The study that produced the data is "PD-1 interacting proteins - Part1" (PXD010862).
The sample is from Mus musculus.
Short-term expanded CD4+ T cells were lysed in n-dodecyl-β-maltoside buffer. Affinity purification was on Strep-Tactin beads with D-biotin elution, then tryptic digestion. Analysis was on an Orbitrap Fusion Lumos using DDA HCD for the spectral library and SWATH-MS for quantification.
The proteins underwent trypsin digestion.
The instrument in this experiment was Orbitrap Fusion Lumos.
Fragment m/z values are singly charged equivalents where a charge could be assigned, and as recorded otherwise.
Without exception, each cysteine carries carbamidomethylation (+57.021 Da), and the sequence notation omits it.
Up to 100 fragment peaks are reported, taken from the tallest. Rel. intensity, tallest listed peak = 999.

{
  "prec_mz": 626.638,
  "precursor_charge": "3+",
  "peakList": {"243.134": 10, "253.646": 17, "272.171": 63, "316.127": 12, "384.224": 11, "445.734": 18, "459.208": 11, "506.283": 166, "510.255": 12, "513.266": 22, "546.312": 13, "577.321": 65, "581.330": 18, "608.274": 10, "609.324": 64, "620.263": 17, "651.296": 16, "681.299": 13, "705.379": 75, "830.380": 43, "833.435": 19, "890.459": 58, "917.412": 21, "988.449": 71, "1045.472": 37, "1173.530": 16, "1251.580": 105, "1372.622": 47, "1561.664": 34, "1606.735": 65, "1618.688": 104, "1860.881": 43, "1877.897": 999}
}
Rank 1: TRQEWESAGQQAPHPR
Certainty: 99%
Mods: none
Monoisotopic mass: 1876.8929 Da
Explained intensity: 79%
Source protein: Drebrin-like protein (Dbnl, Q62418)
Location: 251-266
Taxon: Mus musculus
Residues whose order the peaks leave open: T1-E6, P13-H14, P15-R16
Ions assigned: 253.646 [y4^2+], 272.171 [y2], 445.734 [y8^2+], 459.208 [b7^2+], 506.283 [y4], 577.321 [y5], 651.296 [b11^2+], 705.379 [y6], 830.380 [b6], 833.435 [y7], 890.459 [y8], 917.412 [b7], 988.449 [b8], 1045.472 [b9], 1173.530 [b10], 1372.622 [b12], 1606.735 [b14], 1877.897 [precursor]